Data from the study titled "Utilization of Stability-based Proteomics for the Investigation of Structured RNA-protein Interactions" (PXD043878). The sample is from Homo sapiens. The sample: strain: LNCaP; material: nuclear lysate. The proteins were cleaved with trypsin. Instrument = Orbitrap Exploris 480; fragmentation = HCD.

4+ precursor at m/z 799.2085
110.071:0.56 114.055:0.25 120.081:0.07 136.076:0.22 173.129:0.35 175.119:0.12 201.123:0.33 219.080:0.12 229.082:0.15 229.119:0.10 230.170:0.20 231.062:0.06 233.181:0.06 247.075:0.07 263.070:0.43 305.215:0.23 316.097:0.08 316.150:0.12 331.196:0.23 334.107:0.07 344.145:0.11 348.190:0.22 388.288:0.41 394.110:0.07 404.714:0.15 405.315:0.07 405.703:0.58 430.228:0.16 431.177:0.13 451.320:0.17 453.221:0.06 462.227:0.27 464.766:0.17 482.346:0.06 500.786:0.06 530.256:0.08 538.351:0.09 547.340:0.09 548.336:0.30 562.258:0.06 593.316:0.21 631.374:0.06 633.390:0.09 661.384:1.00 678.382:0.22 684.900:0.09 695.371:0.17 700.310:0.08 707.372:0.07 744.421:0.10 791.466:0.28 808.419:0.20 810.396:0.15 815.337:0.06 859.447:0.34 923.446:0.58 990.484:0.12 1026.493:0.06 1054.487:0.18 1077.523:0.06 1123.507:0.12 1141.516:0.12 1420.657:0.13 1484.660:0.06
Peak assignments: y1 +K[TMTpro] = 451.320; y2 +S = 538.351; b2 +[TMTpro]-EL = 547.340; b3 +M = 678.382; b4 +L = 791.466; b5^2+ +H = 464.766; b8^2+ +AAD = 593.316; b10^2+ +VE = 707.372; Imm-H = 110.071; cleaved tag = 305.215
Suggested sequence: [TMTpro]-ELMLHAADVEALQAAK[TMTpro]EQVSK[TMTpro]
ID confidence: 0.90
Theoretical neutral mass: 3192.7998 Da
Matched intensity: 18%
Cleavages seen: 8 of 20
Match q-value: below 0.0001
Source protein: Nucleoprotein TPR (TPR, P12270)
Organism: Homo sapiens
Precursor neutral mass: 3192.805 Da